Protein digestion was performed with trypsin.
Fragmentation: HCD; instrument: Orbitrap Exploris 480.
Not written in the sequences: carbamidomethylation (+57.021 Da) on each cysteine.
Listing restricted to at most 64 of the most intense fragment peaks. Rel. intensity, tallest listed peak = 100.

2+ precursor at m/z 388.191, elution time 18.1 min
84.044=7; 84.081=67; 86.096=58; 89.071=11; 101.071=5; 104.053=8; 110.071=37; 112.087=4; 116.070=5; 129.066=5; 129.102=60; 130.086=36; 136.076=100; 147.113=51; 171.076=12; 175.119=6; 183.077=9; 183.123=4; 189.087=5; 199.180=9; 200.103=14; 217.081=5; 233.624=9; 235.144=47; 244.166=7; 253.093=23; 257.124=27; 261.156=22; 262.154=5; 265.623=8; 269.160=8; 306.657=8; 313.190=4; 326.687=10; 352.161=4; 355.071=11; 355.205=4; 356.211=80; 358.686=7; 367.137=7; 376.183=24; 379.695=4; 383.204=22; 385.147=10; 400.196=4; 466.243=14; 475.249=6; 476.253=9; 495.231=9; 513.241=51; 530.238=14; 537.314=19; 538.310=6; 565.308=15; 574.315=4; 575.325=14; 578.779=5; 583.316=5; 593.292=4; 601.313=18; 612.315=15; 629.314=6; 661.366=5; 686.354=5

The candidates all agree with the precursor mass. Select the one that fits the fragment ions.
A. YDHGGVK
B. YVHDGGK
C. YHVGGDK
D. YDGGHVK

The answer is B, YVHDGGK.

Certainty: 0.98
Explained peaks:
- 84.081: K-NH3 immonium
- 110.071: H immonium
- 129.102: y(1)-H2O
- 130.086: y(1)-NH3
- 136.076: Y immonium
- 147.113: y(1)
- 235.144: a(2)
- 257.124: y(5)²⁺
- 261.156: y(3)
- 306.657: y(6)²⁺
- 352.161: internal VHD
- 367.137: internal HDGG
- 376.183: y(4)
- 400.196: b(3)
- 495.231: y(5)-H2O
- 513.241: y(5)
- 612.315: y(6)